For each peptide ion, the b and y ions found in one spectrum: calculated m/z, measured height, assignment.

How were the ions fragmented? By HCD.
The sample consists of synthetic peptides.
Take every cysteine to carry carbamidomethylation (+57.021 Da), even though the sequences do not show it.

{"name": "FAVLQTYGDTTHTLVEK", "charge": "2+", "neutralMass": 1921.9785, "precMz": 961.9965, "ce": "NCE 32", "ms2": [[147.113,9,"y1"],[219.113,90,"b2"],[276.155,15,"y2"],[318.181,100,"b3"],[375.224,10,"y3"],[431.265,22,"b4"],[488.308,5,"y4"],[559.324,4,"b5"],[589.356,14,"y5"],[632.314,3,"y11²⁺"],[660.372,5,"b6"],[682.838,4,"y12²⁺"],[726.414,14,"y6"],[746.868,5,"y13²⁺"],[803.410,13,"y14²⁺"],[827.462,6,"y7"],[852.944,5,"y15²⁺"],[928.510,22,"y8"],[1043.537,6,"y9"],[1100.558,62,"y10"],[1263.622,64,"y11"],[1364.669,86,"y12"],[1435.685,4,"b13"],[1492.728,27,"y13"],[1605.812,11,"y14"]]}

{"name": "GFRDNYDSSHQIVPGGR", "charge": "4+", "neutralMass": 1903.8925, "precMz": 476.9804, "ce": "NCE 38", "ms2": [[175.119,15,"y1"],[193.611,13,"y4²⁺"],[205.097,1,"b2"],[232.140,3,"y2"],[289.162,21,"y3"],[361.198,3,"b3"],[386.215,100,"y4"],[432.246,3,"y8²⁺"],[434.683,1,"b7²⁺"],[476.225,7,"b4"],[477.232,4,"y13³⁺"],[485.283,10,"y5"],[519.278,2,"y10²⁺"],[590.268,20,"b5"],[598.367,11,"y6"],[654.274,11,"b11²⁺"],[726.426,10,"y7"],[753.331,2,"b6"],[863.485,1,"y8"],[868.358,8,"b7"],[955.390,3,"b8"],[1042.422,12,"b9"],[1179.481,4,"b10"]]}

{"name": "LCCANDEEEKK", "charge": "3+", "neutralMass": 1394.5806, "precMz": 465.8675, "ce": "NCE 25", "ms2": [[147.113,9,"y1"],[274.122,20,"b2"],[275.208,9,"y2"],[389.185,4,"y6²⁺"],[404.250,5,"y3"],[434.153,4,"b3"],[481.725,10,"y8²⁺"],[505.190,4,"b4"],[533.293,8,"y4"],[561.740,90,"y9²⁺"],[641.756,100,"y10²⁺"],[662.336,7,"y5"],[777.362,5,"y6"],[891.405,6,"y7"],[962.443,6,"y8"]]}

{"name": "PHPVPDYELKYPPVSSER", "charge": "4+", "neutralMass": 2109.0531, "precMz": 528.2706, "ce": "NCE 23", "ms2": [[175.119,2,"y1"],[196.100,1,"y3²⁺"],[235.119,15,"b2"],[239.616,7,"y4²⁺"],[304.162,2,"y2"],[322.164,2,"b6²⁺"],[337.677,1,"y6²⁺"],[386.203,6,"y7²⁺"],[391.194,12,"y3"],[403.695,2,"b7²⁺"],[431.240,9,"b4"],[447.228,3,"b11³⁺"],[468.217,6,"b8²⁺"],[478.226,95,"y4"],[479.578,24,"b12³⁺"],[489.921,2,"y12³⁺"],[511.929,4,"b13³⁺"],[524.759,2,"b9²⁺"],[528.293,100,"b5"],[531.783,3,"y9²⁺"],[544.952,1,"b14³⁺"],[560.614,8,"y14³⁺"],[573.963,1,"b15³⁺"],[577.294,13,"y5"],[588.325,8,"y10²⁺"],[588.806,14,"b10²⁺"],[625.988,4,"y16³⁺"],[643.320,8,"b6"],[652.846,6,"y11²⁺"],[670.338,88,"b11²⁺"],[674.347,9,"y6"],[718.864,25,"b12²⁺"],[734.378,4,"y12²⁺"],[767.390,1,"b13²⁺"],[771.400,4,"y7"],[791.891,1,"y13²⁺"],[806.383,3,"b7"],[816.925,8,"b14²⁺"],[840.417,6,"y14²⁺"],[860.441,1,"b15²⁺"],[934.463,2,"y8"],[935.426,2,"b8"],[1048.510,1,"b9"],[1176.605,1,"b10"]]}

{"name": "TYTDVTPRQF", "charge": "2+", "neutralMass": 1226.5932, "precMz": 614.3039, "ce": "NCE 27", "ms2": [[166.086,1,"y1"],[265.118,36,"b2"],[294.145,1,"y2"],[366.166,7,"b3"],[374.211,1,"y6²⁺"],[450.246,2,"y3"],[481.193,10,"b4"],[531.764,1,"b9²⁺"],[547.299,44,"y4"],[563.780,1,"y9²⁺"],[580.261,5,"b5"],[648.346,54,"y5"],[681.309,3,"b6"],[747.415,27,"y6"],[862.442,34,"y7"],[934.463,1,"b8"],[963.489,100,"y8"],[1126.553,1,"y9"]]}

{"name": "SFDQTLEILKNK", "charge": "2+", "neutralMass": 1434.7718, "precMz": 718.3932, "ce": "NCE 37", "ms2": [[147.113,17,"y1"],[235.108,100,"b2"],[261.156,97,"y2"],[350.135,53,"b3"],[389.251,76,"y3"],[429.276,5,"y7²⁺"],[478.193,7,"b4"],[479.800,3,"y8²⁺"],[502.335,61,"y4"],[579.241,11,"b5"],[601.343,7,"y10²⁺"],[615.419,40,"y5"],[692.325,3,"b6"],[744.461,43,"y6"],[821.368,5,"b7"],[857.545,40,"y7"],[958.593,39,"y8"],[1086.652,9,"y9"],[1201.679,27,"y10"]]}

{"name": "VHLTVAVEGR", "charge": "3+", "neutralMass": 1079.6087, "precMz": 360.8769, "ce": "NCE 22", "ms2": [[175.119,3,"y1"],[181.095,1,"y3²⁺"],[230.629,7,"y4²⁺"],[232.140,16,"y2"],[237.135,4,"b2"],[266.148,2,"y5²⁺"],[275.671,1,"b5²⁺"],[311.190,1,"b6²⁺"],[350.219,4,"b3"],[361.183,100,"y3"],[451.266,12,"b4"],[460.251,29,"y4"],[491.277,1,"y9²⁺"],[531.289,13,"y5"],[550.335,13,"b5"],[621.372,23,"b6"],[630.357,1,"y6"],[720.440,1,"b7"]]}

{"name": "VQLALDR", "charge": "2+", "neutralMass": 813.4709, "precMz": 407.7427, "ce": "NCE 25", "ms2": [[175.119,6,"y1"],[228.134,37,"b2"],[237.637,1,"y4²⁺"],[290.146,4,"y2"],[294.179,1,"y5²⁺"],[341.218,4,"b3"],[358.208,3,"y6²⁺"],[403.230,8,"y3"],[412.255,1,"b4"],[474.267,28,"y4"],[587.351,100,"y5"],[715.410,10,"y6"]]}

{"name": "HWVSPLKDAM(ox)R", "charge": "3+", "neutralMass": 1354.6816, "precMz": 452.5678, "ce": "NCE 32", "ms2": [[175.119,91,"y1"],[255.627,5,"b4²⁺"],[318.660,16,"y5²⁺"],[324.146,62,"b2"],[393.191,29,"y3"],[423.214,25,"b3"],[423.729,33,"y7²⁺"],[424.742,6,"b7²⁺"],[467.245,24,"y8²⁺"],[482.256,7,"b8²⁺"],[508.218,72,"y4"],[510.246,100,"b4"],[516.779,9,"y9²⁺"],[607.299,5,"b5"],[609.819,14,"y10²⁺"],[636.313,42,"y5"],[720.383,17,"b6"],[749.397,11,"y6"],[846.450,12,"y7"],[933.482,9,"y8"]]}

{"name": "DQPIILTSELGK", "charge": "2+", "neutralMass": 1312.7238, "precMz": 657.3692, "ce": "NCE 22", "ms2": [[204.134,1,"y2"],[244.093,39,"b2"],[341.146,2,"b3"],[454.230,7,"b4"],[533.293,3,"y5"],[535.826,100,"y10²⁺"],[567.314,5,"b5"],[634.341,8,"y6"],[680.398,3,"b6"],[747.425,14,"y7"],[781.445,1,"b7"],[860.509,17,"y8"],[973.593,5,"y9"],[1070.646,70,"y10"]]}